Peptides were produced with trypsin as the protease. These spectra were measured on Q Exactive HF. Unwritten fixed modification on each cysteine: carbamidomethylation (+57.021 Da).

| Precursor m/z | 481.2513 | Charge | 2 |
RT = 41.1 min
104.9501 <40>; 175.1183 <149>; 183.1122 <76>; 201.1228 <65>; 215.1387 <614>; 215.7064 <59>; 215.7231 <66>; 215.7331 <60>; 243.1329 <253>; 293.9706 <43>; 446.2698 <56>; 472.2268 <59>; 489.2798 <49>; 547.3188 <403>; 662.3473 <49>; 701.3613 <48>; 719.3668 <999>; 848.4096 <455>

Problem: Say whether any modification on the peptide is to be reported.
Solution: Yes, it bears deamidation on N4.

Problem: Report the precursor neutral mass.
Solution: The m/z less the proton mass (1.00728), all multiplied by 2, is 960.488 Da.

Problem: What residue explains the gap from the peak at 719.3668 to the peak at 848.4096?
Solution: gap=129.0428; residue=glutamate (E); residue mass=129.0426

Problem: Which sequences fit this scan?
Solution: IEGN[Deamidated]TGTIR
Match confidence: almost certain

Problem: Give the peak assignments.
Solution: 175.1183 is y1; 446.2698 is y4; 547.3188 is y5; 662.3473 is y6; 719.3668 is y7; 848.4096 is y8; 243.1329 is b2; 701.3613 is y7-H2O; 215.1387 is a2

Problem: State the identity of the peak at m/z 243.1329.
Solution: The annotation at m/z 243.1329 is b2, which stands for the first 2 residues (IE), charge 1+.

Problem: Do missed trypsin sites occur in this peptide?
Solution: Missed cleavages: none.

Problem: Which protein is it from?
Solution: Uncharacterized protein (AWC38_SpisGene4292, A0A2B4SPA7), residues 51 to 59.